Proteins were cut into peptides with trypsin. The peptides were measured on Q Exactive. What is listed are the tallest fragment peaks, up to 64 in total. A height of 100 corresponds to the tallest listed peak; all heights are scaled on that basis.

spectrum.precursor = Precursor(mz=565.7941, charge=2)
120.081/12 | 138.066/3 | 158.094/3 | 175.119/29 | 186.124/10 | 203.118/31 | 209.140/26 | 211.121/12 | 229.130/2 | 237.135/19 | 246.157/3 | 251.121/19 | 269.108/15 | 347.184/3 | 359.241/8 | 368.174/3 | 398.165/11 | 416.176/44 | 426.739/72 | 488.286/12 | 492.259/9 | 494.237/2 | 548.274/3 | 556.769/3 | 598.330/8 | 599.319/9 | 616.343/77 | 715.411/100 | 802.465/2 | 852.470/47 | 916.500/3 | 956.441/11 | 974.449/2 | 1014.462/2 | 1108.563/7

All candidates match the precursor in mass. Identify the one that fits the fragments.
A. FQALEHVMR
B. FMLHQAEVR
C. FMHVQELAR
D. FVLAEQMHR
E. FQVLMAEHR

C, sequence FMHVQELAR. How many b and y ions match? 2 for A, 4 for B, 10 for C, 2 for D and 3 for E.

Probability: 99%
Assigned peaks: 715.411 (y6+) | 616.343 (y5+) | 426.739 (y7++) | 852.470 (y7+) | 416.176 (b3+) | 175.119 (y1+) | 209.140 (internal HV-CO) | 237.135 (internal HV) | 251.121 (a2+) | 269.108 (internal MH) | 488.286 (y4+) | 120.081 (Imm-F) | 398.165 (b3-H2O+) | 599.319 (y5-NH3+) | 492.259 (y8++) | 598.330 (y5-H2O+) | 359.241 (y3+) | 246.157 (y2+) | 368.174 (internal MHV) | 158.094 (y1-NH3+) | 229.130 (y2-NH3+) | 494.237 (internal HVQE)